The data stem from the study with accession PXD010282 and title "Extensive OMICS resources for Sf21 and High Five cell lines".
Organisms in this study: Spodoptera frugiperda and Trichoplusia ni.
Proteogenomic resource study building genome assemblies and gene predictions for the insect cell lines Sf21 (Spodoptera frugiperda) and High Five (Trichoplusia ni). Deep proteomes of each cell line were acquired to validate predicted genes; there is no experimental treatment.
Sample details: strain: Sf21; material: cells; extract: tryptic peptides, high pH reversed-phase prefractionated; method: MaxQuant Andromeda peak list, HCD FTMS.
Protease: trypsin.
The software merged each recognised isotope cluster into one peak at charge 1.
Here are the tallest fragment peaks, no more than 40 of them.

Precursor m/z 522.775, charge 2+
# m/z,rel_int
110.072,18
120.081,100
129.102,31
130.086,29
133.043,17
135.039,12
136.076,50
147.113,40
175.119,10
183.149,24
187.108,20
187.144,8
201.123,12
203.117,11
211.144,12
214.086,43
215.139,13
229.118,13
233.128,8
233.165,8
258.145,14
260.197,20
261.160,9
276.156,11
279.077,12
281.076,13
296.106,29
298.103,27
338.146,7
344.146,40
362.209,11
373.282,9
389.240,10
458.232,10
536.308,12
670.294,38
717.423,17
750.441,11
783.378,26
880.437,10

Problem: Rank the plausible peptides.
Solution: FM[Oxidation]TLFLEK (secure)

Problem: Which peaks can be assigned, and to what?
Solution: {"y1": 147.113, "y2": 276.156, "y3": 389.240, "y4": 536.308, "y6": 750.441, "y1-H2O": 129.102, "y1-NH3": 130.086, "y2-H2O": 258.145, "internal TLF": 362.209, "F immonium": 120.081}

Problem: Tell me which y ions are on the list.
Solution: y1, y2, y3, y4 and y6.

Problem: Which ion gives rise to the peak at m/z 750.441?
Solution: m/z 750.441 is identified as y6, representing the last 6 residues (TLFLEK), charge 1+.

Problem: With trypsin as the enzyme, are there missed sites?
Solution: Missed sites: 0.

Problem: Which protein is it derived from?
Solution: STAM-binding protein-like A (LOC118268227, A0A9R0D388, Spodoptera frugiperda), residues 74 to 81 (shared; other genes: 2).